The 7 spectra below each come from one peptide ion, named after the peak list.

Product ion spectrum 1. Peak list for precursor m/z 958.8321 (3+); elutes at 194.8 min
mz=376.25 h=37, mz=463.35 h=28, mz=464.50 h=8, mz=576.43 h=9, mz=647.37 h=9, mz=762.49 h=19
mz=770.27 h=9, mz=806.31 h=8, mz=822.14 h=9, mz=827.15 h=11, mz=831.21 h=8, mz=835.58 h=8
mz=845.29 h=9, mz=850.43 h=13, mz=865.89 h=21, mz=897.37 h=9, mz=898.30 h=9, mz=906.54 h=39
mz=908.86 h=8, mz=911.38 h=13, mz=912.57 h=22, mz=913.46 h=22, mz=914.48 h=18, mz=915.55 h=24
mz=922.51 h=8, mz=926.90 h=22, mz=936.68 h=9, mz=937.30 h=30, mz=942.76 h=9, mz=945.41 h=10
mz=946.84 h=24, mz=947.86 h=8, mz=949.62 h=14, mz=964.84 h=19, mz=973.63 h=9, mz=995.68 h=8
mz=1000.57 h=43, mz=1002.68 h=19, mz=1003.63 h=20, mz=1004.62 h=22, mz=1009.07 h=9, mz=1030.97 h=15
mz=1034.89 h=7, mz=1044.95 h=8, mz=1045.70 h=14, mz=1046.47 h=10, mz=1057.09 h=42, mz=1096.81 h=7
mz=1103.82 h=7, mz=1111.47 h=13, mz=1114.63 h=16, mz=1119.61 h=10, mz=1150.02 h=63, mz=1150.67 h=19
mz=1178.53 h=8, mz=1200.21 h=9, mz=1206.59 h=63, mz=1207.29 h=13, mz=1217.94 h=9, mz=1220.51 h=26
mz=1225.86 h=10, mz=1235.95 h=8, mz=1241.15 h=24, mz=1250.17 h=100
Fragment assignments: 376.25 y_1, 463.35 y_2, 576.43 y_3, 647.37 y_4, 762.49 y_5, 1045.70 y_8, 850.43 b_5, 1111.47 b_8, 865.89 b_14 2+, 915.55 b_15 2+, 1000.57 b_17 2+, 1057.09 b_18 2+, 1114.63 b_19 2+, 1150.02 b_20 2+, 1206.59 b_21 2+, 1250.17 b_22 2+, 906.54 b_15-H2O 2+, 464.50 y_2 M+1
Proposed sequence: (+229.16)-QQNSYGGFSSTQDTVVALDALSK(+229.16) - probable
Chemical formula: C119[13C]8H202N30[15N]2O43
Residues whose order the peaks leave open: Q1-Y5, G6-F8, S9-T14, V16-A17

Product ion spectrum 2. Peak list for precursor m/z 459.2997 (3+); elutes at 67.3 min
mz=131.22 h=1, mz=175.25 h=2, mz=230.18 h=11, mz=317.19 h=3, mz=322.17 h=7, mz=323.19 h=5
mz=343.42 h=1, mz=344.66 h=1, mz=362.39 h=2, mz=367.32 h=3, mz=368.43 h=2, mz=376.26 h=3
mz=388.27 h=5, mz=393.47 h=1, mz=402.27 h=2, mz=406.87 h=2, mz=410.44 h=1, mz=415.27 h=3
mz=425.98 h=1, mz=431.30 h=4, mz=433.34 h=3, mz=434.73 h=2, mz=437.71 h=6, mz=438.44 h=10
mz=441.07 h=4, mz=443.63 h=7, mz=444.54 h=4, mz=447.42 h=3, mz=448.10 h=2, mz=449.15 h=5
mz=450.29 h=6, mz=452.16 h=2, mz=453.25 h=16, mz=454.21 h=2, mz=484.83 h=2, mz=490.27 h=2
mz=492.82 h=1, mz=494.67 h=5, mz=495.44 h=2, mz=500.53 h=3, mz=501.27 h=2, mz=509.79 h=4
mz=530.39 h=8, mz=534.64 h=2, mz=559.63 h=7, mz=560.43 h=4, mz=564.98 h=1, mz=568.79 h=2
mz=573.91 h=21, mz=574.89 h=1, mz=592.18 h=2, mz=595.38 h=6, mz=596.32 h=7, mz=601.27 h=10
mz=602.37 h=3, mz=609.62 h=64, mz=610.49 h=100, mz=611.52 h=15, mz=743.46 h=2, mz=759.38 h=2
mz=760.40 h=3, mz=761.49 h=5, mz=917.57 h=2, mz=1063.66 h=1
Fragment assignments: 376.26 y_1, 367.32 y_2 2+, 530.39 y_6 2+, 317.19 b_1, 388.27 b_2, 230.18 b_3 2+, 322.17 b_5 2+, 431.30 a_3, 453.25 parent-H2O 3+
Proposed sequence: (+229.16)-SAAPSK(+229.16)K(+229.16) - probable
Chemical formula: C53[13C]12H113N12[15N]3O16
Protein: Poly [ADP-ribose] polymerase 1 (Parp1, P27008)
Organism: Rattus norvegicus
Residues whose order the peaks leave open: P4-S5

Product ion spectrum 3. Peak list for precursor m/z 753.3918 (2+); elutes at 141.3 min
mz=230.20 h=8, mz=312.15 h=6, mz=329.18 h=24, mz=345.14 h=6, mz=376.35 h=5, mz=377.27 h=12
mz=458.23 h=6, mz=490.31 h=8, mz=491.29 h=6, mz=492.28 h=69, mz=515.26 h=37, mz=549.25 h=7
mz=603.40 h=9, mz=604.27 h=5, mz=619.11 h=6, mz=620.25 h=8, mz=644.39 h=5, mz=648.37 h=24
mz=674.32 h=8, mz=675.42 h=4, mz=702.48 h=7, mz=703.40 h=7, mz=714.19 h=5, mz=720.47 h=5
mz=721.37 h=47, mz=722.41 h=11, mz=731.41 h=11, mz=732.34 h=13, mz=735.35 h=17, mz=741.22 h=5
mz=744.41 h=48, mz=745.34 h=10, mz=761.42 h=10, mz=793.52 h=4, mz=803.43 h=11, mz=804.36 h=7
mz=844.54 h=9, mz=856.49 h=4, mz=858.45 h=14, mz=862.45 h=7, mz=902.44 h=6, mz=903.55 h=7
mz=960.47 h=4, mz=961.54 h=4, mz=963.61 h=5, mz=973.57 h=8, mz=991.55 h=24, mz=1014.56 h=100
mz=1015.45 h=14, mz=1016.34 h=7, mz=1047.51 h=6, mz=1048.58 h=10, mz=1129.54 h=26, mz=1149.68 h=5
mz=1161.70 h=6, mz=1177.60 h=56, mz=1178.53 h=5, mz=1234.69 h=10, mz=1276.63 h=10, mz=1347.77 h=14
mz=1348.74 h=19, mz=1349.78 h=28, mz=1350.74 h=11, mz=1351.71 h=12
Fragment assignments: 329.18 y_3, 458.23 y_4, 515.26 y_5, 644.39 y_6, 745.34 y_7, 858.45 y_8, 1014.56 y_10, 1129.54 y_11, 377.27 b_1, 492.28 b_2, 549.25 b_3, 648.37 b_4, 761.42 b_5, 862.45 b_6, 991.55 b_7, 1048.58 b_8, 1177.60 b_9, 1234.69 b_10, 312.15 y_3-NH3, 844.54 b_6-H2O, 973.57 b_7-H2O, 963.61 a_7, 1149.68 a_9, 744.41 parent-H2O 2+, 1015.45 y_10 M+1, 1178.53 b_9 M+1
Proposed sequence: (+229.16)-FDGVLTEGEGPR - secure
Chemical formula: C63[13C]4H105N16[15N]O22
Protein: ERO1-like protein alpha (Ero1a, Q8R4A1)
Organism: Rattus norvegicus
Residues whose order the peaks leave open: P11-R12

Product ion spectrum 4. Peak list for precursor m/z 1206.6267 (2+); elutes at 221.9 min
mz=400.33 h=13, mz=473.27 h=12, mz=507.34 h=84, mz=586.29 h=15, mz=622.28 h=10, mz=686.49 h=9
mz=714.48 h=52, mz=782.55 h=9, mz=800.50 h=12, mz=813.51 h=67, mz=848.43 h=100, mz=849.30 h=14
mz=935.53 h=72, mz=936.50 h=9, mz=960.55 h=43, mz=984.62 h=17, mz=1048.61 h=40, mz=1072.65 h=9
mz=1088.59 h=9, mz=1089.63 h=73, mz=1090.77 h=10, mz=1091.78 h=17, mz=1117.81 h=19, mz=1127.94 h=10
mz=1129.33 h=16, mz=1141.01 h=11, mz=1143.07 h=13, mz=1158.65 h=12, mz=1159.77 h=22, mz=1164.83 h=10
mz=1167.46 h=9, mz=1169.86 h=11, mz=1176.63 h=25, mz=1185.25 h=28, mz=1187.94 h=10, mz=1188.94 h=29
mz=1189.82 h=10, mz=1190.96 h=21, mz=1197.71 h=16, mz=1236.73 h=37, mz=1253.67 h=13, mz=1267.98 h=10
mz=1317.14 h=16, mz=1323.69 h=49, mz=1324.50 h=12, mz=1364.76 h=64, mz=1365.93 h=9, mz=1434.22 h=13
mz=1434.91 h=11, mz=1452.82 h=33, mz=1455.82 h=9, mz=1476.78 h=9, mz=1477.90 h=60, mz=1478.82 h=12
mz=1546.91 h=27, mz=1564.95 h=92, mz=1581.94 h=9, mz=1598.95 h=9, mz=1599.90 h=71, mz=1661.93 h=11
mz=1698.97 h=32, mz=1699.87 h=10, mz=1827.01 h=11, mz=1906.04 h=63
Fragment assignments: 507.34 y_2, 622.28 y_3, 848.43 y_5, 935.53 y_6, 1048.61 y_7, 1176.63 y_8, 1323.69 y_9, 1452.82 y_10, 1599.90 y_11, 800.50 y_11 2+, 1698.97 y_12, 1827.01 y_13, 473.27 b_2, 586.29 b_3, 714.48 b_4, 813.51 b_5, 960.55 b_6, 1089.63 b_7, 1236.73 b_8, 1364.76 b_9, 1477.90 b_10, 1564.95 b_11, 1661.93 b_12, 1906.04 b_14, 1158.65 y_8-H2O, 1072.65 b_7-NH3, 1546.91 b_11-H2O, 686.49 a_4, 1197.71 parent-H2O 2+, 849.30 y_5 M+1, 936.50 y_6 M+1, 1090.77 b_7 M+1, 1324.50 y_9 M+1, 1365.93 b_9 M+1, 1478.82 b_10 M+1, 1699.87 y_12 M+1
Proposed sequence: (+229.16)-ENLQVFEFQLSPEDMK(+229.16) - secure
Chemical formula: C103[13C]8H172N22[15N]2O33S
Residues whose order the peaks leave open: E1-N2, M15-K16

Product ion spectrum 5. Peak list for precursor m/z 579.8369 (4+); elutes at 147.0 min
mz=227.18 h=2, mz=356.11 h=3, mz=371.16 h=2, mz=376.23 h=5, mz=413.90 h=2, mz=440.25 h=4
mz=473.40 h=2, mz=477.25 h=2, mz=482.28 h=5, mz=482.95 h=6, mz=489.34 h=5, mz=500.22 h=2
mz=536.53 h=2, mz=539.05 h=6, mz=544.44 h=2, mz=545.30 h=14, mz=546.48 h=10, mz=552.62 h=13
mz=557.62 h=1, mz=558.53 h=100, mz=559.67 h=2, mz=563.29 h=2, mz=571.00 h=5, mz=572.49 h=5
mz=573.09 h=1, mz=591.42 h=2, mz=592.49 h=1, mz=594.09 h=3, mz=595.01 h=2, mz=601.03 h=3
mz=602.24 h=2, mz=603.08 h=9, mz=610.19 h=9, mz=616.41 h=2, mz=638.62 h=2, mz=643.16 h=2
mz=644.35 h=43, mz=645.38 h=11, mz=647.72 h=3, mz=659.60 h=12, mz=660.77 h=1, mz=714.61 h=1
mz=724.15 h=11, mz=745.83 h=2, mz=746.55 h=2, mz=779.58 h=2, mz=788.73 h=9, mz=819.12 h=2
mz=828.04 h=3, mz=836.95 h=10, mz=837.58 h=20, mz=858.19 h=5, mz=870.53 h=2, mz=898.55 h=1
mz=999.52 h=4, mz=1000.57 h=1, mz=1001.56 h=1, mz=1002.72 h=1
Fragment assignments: 376.23 y_1, 489.34 y_2, 413.90 y_5 2+, 482.28 y_6 2+, 539.05 y_7 2+, 603.08 y_8 2+, 659.60 y_9 2+, 724.15 y_10 2+, 788.73 y_11 2+, 836.95 y_12 2+, 558.53 y_12 3+, 545.30 b_3, 644.35 b_4, 870.53 b_6, 999.52 b_7, 858.19 b_13 2+, 610.19 b_14 3+, 779.58 y_11-H2O 2+, 828.04 y_12-H2O 2+, 552.62 y_12-H2O 3+ or y_12-NH3 3+, 645.38 b_4 M+1, 1000.57 b_7 M+1
Proposed sequence: (+229.16)-SVEVPEELQLHSHLLK(+229.16) - secure
Chemical formula: C99[13C]8H176N24[15N]2O30
Protein: 2-oxoadipate dehydrogenase complex component E1 (Dhtkd1, Q4KLP0)
Organism: Rattus norvegicus
Residues whose order the peaks leave open: S1-E3, S12-H13

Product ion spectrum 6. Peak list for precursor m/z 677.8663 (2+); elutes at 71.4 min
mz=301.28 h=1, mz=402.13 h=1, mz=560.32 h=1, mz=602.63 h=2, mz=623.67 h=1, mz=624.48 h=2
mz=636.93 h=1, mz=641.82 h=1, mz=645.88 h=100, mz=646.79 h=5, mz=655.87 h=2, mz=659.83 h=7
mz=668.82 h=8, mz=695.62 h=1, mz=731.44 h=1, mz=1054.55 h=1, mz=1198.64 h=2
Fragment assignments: 624.48 y_3, 301.28 b_1, 731.44 b_5, 668.82 parent-H2O 2+
Proposed sequence: (+229.16)-ATAEEM(+15.99)TK(+229.16) - probable
Chemical formula: C51[13C]8H101N11[15N]2O20S
Protein: histone deacetylase (Hdac2, B1WBY8)
Organism: Rattus norvegicus
Residues whose order the peaks leave open: T2-E5, M6-K8

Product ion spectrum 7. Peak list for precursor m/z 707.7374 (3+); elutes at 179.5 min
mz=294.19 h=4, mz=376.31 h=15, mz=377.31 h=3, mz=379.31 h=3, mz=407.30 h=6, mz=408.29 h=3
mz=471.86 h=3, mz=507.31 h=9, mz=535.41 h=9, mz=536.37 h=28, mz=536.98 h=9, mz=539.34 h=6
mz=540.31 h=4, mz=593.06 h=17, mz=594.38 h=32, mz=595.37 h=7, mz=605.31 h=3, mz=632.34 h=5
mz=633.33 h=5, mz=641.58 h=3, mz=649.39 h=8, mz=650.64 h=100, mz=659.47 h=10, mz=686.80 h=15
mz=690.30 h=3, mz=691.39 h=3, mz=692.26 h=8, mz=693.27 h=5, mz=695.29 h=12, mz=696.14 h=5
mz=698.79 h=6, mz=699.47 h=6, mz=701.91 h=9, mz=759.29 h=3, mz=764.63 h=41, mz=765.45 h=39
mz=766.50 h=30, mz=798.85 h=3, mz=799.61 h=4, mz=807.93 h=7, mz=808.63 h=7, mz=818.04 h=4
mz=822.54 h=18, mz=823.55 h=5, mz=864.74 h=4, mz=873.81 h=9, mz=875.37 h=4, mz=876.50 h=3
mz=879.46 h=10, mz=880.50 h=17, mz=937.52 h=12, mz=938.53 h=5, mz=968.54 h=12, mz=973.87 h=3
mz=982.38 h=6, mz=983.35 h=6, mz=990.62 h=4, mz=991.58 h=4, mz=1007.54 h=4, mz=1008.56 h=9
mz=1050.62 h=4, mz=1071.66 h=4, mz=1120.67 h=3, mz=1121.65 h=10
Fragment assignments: 376.31 y_1, 507.31 y_2, 594.38 y_3, 822.54 y_5, 937.52 y_6, 1050.62 y_7, 818.04 y_12 2+, 471.86 b_6 2+, 1071.66 b_7, 536.37 b_7 2+, 593.06 b_8 2+, 650.64 b_9 2+, 764.63 b_11 2+, 807.93 b_12 2+, 873.81 b_13 2+, 701.91 parent-H2O 3+, 377.31 y_1 M+1, 595.37 y_3 M+1, 823.55 y_5 M+1, 938.53 y_6 M+1
Proposed sequence: (+229.16)-RTLQTLEIDLDSMK(+229.16) - secure
Chemical formula: C86[13C]8H163N21[15N]2O29S
Protein: Keratin, type I cytoskeletal 18 (Krt18, Q5BJY9)
Organism: Rattus norvegicus
Residues whose order the peaks leave open: R1-T2, L3-L6, L10-D11

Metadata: Origin (species): Rattus norvegicus. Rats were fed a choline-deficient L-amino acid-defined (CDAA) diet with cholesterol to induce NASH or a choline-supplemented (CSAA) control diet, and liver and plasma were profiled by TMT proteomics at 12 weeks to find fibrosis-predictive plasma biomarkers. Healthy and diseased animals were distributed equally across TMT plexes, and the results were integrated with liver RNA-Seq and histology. Conditions of this sample: strain: Han Wistar (RjHan:WI); time: 12 weeks on diet; diet: CDAA and CSAA animals mixed in one TMT plex. Peptides were generated by digestion with trypsin. The fragmentation method was CID, and the measurements were made on Orbitrap Fusion Lumos. Fragment masses are of low resolution, good to about 0.5 m/z.